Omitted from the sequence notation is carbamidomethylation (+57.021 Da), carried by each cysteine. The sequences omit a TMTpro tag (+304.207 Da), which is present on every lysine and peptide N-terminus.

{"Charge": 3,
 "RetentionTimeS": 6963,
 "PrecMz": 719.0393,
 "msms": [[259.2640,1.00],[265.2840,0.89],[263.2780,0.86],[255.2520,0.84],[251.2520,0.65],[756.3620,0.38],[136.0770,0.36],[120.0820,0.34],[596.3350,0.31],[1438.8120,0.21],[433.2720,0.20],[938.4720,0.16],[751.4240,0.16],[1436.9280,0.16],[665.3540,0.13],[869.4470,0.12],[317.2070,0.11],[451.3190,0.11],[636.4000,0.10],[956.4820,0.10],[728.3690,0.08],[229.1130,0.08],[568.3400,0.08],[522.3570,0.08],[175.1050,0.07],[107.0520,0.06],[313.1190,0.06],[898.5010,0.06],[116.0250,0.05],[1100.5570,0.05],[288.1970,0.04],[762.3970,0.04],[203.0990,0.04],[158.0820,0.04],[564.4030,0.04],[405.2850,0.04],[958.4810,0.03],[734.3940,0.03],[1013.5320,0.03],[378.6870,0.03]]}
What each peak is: 451.3190 is y1 +K, 522.3570 is y2 +A, 636.4000 is y3 +N, 751.4240 is y4 +D, 898.5010 is y5 +F, 1013.5320 is y6 +D, 1100.5570 is y7 +S, 433.2720 is b2 +GA, 596.3350 is b3 +Y, 756.3620 is b4 +C, 869.4470 is b5 +L, 956.4820 is b6 +S, 734.3940 is y4-NH3, 938.4720 is b6-H2O, 568.3400 is a3, 728.3690 is a4, 120.0820 is immonium F, 136.0770 is immonium Y
Match: GAYCLSVSDFDNAK (very strong)
Formula: C82[13C]14H149N19[15N]4O30S
Calculated monoisotopic mass: 2154.0913 Da
Mass error: +2.2 ppm
Share of listed intensity explained: 33%
Bonds covered: 12 of 13
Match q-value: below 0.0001
Taxon: Cricetulus griseus
Precursor neutral mass: 2154.096 Da

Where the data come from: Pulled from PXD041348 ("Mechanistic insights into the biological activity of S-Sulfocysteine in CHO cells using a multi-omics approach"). The specimen is from Cricetulus griseus. Sample details: run type: fraction series; strain: CHO-K1 GS; material: cells; extract: tryptic peptides, high pH reversed-phase fraction; fraction: fraction 3. Protein digestion was performed with trypsin. MS/MS acquired on timsTOF Pro.